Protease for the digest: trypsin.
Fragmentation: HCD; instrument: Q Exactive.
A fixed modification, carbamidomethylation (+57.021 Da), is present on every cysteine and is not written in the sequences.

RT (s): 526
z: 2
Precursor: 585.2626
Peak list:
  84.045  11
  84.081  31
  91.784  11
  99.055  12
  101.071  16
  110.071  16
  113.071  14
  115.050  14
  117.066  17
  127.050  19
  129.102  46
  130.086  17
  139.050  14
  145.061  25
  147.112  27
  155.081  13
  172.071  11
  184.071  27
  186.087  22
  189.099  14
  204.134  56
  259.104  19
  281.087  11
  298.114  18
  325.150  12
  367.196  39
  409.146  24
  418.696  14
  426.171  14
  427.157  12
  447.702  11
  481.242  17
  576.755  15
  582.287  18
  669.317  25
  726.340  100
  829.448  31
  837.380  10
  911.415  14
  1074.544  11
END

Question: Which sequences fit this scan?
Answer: {"GSGGGQGSTNYGK": "99%"}

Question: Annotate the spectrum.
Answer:
147.112 y1
204.134 y2
367.196 y3
481.242 y4
582.287 y5
669.317 y6
726.340 y7
911.415 y9
145.061 b2
259.104 b4
129.102 y1-H2O
130.086 y1-NH3
837.380 y8-NH3
418.696 y8-H2O++
447.702 y9-NH3++
127.050 b2-H2O
184.071 b3-H2O
298.114 b5-H2O
426.171 b6-H2O
427.157 b6-NH3
117.066 a2
115.050 internal GG
172.071 internal GGG
186.087 internal GQ
84.045 imm Q-NH3
84.081 imm K-NH3
101.071 imm Q

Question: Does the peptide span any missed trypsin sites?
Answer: None.

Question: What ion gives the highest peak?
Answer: The peak at m/z 726.340 belongs to y7, i.e. the last 7 residues (GSTNYGK), charge 1+.